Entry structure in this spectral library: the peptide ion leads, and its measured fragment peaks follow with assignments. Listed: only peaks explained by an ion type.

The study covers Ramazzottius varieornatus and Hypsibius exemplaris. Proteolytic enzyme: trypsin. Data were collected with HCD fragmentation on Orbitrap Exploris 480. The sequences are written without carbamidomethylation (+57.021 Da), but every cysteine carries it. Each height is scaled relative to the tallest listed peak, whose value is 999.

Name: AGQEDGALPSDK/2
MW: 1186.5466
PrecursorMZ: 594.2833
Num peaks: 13
129.066 198 b2
129.102 99 y1-H2O
130.087 90 y1-NH3
147.113 136 y1
186.087 128 int(GQ)
257.127 132 b3
262.140 146 y2
446.226 999 y4
521.246 180 y10-H2O++
559.310 137 y5
687.372 241 y7
802.393 326 y8
931.440 330 y9
Estimated confidence: very strong

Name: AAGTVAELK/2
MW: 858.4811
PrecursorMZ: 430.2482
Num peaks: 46
101.071 16 int(AG-CO)
102.055 10 imm(E)
115.087 999 a2
129.066 22 int(AG)
129.102 103 y1-H2O
130.086 54 y1-NH3
131.082 46 int(GT-CO)
143.081 566 b2
143.118 11 int(VA-CO)
147.113 122 y1
159.076 47 int(GT)
171.113 27 int(VA)
173.129 29 int(TV-CO)
183.112 22 int(TV-H2O)
200.103 89 b3
201.087 35 int(AE)
201.124 18 int(TV)
212.102 23 int(AGT-H2O)
230.114 24 int(AGT)
240.134 87 int(GTV-H2O)
242.186 33 y2-H2O
258.144 27 int(GTV)
260.197 251 y2
273.157 18 a4
280.176 27 y5++
283.140 52 b4-H2O
300.156 70 int(VAE)
301.151 35 b4
314.171 29 int(AEL)
321.694 31 y6-H2O++
329.183 51 int(AGTV)
330.697 11 y6++
350.206 133 y7-H2O++
371.231 72 y3-H2O
382.207 17 b5-H2O
385.725 109 y8-H2O++
389.240 82 y3
401.204 26 int(TVAE)
421.243 18 prec-H2O++
460.277 254 y4
559.345 234 y5
660.393 99 y6
699.402 119 y7-H2O
717.414 763 y7
770.444 44 y8-H2O
788.451 181 y8
Estimated confidence: very strong

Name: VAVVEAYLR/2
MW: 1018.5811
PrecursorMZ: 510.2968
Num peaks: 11
143.118 451 a2
171.113 991 b2
171.149 215 int(VV-CO)
175.120 107 y1
199.144 165 int(VV)
270.182 301 b3
522.305 370 y4
651.345 697 y5
750.415 999 y6
849.483 730 y7
920.525 331 y8
Estimated confidence: very strong